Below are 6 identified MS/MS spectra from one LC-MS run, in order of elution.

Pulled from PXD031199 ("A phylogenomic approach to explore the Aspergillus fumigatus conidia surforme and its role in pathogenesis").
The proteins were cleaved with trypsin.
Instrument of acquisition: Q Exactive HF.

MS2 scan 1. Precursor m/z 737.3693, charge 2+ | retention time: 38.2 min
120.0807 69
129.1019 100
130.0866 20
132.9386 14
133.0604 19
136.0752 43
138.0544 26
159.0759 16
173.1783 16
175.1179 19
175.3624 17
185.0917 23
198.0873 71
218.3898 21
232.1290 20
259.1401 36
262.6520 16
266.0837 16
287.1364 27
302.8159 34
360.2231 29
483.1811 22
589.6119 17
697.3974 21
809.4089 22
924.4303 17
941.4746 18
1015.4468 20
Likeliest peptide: GTGAFVDEHTVKVN
Confidence in the match: firm, 99%
Close rivals: none
PTMs: none
Precursor error: -1.3 ppm
Intensity explained: 50%
Backbone bonds with an ion: 8 of 13
Order not fixed by the main ion series: G1-T2, G3-A4, F5-V6, D7-E8, H9-T10
Peaks accounted for: 120.08 F immonium | 133.06 y1 | 159.08 b2 | 198.09 b3-H2O | 232.13 y2 | 259.14 a4 | 287.14 b4 | 360.22 y3 | 483.18 internal-DEHT | 697.40 y6 | 809.41 y7-NH3 | 941.47 y8 | 1015.45 b10

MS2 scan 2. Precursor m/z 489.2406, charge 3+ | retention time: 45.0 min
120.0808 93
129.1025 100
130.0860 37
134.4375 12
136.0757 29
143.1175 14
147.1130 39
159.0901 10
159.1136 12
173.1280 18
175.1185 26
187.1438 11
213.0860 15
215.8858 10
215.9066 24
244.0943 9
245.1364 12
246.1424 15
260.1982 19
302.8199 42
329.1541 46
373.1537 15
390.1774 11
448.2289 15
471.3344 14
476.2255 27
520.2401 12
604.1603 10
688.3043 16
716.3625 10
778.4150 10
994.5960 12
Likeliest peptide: GDRFPDENFQLK
Confidence in the match: good, 90%
Close rivals: none
PTMs: none
Precursor error: +0.2 ppm
Intensity explained: 55%
Backbone bonds with an ion: 5 of 11
Order not fixed by the main ion series: G1-R3, P5-D6, E7-Q10
Peaks accounted for: 120.08 F immonium | 129.10 y1-H2O | 130.09 y1-NH3 | 147.11 y1 | 260.20 y2 | 329.15 b3 | 390.18 internal-NFQ | 448.23 a4 | 476.23 b4 | 688.30 b6 | 778.42 y6

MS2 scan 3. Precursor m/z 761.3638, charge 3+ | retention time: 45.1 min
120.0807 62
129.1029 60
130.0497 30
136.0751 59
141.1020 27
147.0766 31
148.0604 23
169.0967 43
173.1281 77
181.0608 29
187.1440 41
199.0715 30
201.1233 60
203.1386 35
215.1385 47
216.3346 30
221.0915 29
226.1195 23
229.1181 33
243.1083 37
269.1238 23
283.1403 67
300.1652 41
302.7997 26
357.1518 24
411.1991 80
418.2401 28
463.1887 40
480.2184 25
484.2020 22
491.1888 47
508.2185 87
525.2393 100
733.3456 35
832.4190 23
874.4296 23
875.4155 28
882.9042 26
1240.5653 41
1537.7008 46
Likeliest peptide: PANQNPGNFANRPQEEVESIA
Confidence in the match: good, 90%
Close rivals: none
PTMs: none
Precursor error: -1.2 ppm
Intensity explained: 36%
Backbone bonds with an ion: 6 of 20
Order not fixed by the main ion series: P1-A2, P6-E16, V17-S19, I20-A21
Peaks accounted for: 120.08 F immonium | 141.10 a2 | 169.10 b2 | 203.14 y2 | 269.12 internal-NPG | 283.14 b3 | 357.15 internal-NQN | 411.20 b4 | 484.20 internal-PQEE | 508.22 b5-NH3 | 525.24 b5 | 882.90 b16++

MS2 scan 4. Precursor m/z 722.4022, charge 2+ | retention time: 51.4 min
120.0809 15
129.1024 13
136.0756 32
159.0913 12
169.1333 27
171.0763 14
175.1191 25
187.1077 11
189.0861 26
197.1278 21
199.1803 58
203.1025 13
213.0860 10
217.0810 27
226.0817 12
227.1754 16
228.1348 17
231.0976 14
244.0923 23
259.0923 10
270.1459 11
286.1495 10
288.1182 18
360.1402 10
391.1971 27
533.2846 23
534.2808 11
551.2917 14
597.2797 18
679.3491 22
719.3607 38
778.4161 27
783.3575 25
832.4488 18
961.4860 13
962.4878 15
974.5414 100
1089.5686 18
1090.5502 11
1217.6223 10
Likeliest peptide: LIQDPVVQFASAR
Confidence in the match: firm, 99%
Close rivals: none
PTMs: none
Precursor error: +1.2 ppm
Intensity explained: 39%
Backbone bonds with an ion: 7 of 12
Order not fixed by the main ion series: P5-V6, F9-A12
Peaks accounted for: 120.08 F immonium | 175.12 y1 | 199.18 a2 | 227.18 b2 | 533.28 y5-H2O | 551.29 y5 | 679.35 y6 | 778.42 y7 | 974.54 y9 | 1089.57 y10 | 1217.62 y11

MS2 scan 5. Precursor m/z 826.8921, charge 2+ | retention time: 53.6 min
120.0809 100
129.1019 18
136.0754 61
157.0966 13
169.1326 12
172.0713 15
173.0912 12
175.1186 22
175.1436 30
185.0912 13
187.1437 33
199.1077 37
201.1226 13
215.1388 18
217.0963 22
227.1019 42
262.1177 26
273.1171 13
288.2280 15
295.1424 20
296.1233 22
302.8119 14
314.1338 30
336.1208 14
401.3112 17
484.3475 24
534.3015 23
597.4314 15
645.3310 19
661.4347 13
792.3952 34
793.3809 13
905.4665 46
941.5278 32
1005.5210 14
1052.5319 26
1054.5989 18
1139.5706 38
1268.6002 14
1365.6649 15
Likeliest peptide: EASPESFLET(fo)PVYR
Confidence in the match: good, 90%
Close rivals: none
PTMs: formylation on T10
Precursor error: -2.0 ppm
Intensity explained: 58%
Backbone bonds with an ion: 8 of 13
Order not fixed by the main ion series: E1-S3, E9-T10, P11-Y13
Peaks accounted for: 120.08 F immonium | 136.08 Y immonium | 157.10 internal-SP-CO | 173.09 a2 | 175.12 y1 | 185.09 internal-SP | 199.11 internal-PE-CO | 227.10 internal-PE | 296.12 internal-SPE-H2O | 314.13 internal-SPE | 534.30 y4 | 645.33 y5-H2O | 792.40 y6 | 905.47 y7 | 1052.53 y8 | 1139.57 y9 | 1268.60 y10 | 1365.66 y11

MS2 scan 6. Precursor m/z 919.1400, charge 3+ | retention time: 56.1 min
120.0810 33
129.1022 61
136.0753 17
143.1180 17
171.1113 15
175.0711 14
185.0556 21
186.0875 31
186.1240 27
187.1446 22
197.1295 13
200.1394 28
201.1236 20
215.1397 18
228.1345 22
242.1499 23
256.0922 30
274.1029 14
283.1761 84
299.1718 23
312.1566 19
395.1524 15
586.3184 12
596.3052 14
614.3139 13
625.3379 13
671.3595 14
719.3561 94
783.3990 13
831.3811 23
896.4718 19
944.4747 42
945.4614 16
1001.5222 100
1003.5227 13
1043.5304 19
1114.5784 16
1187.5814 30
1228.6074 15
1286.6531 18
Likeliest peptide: DSASGKLGDLVANLQVGEPGKPGTSTGLS
Confidence in the match: good, 90%
Close rivals: none
PTMs: none
Precursor error: -2.0 ppm
Intensity explained: 70%
Backbone bonds with an ion: 11 of 28
Order not fixed by the main ion series: D1-A3, S4-D9, G17-E18, P19-K21, P22-S29
Peaks accounted for: 143.12 internal-LG-CO | 171.11 internal-LG | 175.07 a2 | 185.06 b2-H2O | 186.09 internal-AN | 186.12 internal-GK | 200.14 internal-NL-CO | 201.12 y2-H2O | 228.13 internal-NL | 242.15 internal-LQ | 256.09 b3-H2O | 274.10 b3 | 283.18 internal-PGK | 299.17 internal-ANL | 671.36 b14++ | 719.36 y8 | 831.38 b9 | 944.47 b10 | 1001.52 y11 | 1043.53 b11 | 1114.58 b12 | 1187.58 y13 | 1228.61 b13 | 1286.65 y14